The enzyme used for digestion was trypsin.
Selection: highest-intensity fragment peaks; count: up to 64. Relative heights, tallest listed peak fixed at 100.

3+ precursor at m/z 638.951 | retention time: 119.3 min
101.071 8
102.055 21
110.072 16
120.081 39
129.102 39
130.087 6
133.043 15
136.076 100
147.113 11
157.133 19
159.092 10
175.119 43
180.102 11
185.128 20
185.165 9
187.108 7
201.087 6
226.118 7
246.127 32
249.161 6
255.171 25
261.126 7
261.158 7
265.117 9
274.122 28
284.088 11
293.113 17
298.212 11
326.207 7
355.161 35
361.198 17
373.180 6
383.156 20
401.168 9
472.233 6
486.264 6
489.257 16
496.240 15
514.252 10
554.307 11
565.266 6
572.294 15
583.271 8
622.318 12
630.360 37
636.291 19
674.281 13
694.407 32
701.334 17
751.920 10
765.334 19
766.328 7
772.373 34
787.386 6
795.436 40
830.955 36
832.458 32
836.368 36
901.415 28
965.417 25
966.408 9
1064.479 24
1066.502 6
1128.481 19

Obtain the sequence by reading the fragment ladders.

A neutral mass of 1913.831 Da follows from the precursor at m/z 638.951 with charge 3+.

y series read C-terminus first; origin at water plus a proton (19.018):
y1 175.119: +156.101 = R
y2 361.198: +186.079 = W
y3 489.257: +128.059 = Q
y4 636.291: +147.034 = M(+15.99)
y5 765.334: +129.043 = E
y6 836.368: +71.034 = A
y7 965.417: +129.049 = E
y8 1128.481: +163.064 = Y
From the last y ion up to MH+: 786.36 = a gap of unknown composition

The b series is read from the N-terminus and starts from a proton (1.007):
b? 401.168: +400.161 = a gap of unknown composition
b? 514.252: +113.084 = L/I
b? 674.281: +160.029 = C(+57.02)

Given the precursor mass, the b ion at 674.281 and the y ion at 1128.481 break bonds that are 113.08 apart: L/I

The steps fix (400.161 Da)LC[Carbamidomethyl]LYEAEM[Oxidation]QWR, where a mass stands for residues that they leave open. Mass does not tell L from I, so L stands for either.

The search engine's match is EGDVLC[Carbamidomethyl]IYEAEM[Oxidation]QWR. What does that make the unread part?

EGDV accounts for the 400.161 gap (calc. 400.159).
Peptide mass: 1913.829 Da (calculated).

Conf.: 0.99
Annotation:
175.12 → y1
361.20 → y2
489.26 → y3
636.29 → y4
765.33 → y5
836.37 → y6
965.42 → y7
1128.48 → y8
401.17 → b4
514.25 → b5
674.28 → b6
472.23 → y3-NH3
572.29 → y4-CH4SO
701.33 → y5-CH4SO
772.37 → y6-CH4SO
901.42 → y7-CH4SO
1064.48 → y8-CH4SO
284.09 → b3-H2O
383.16 → b4-H2O
496.24 → b5-H2O
102.06 → a1
101.07 → immonium Q
133.04 → immonium C(cam)
136.08 → immonium Y
159.09 → immonium W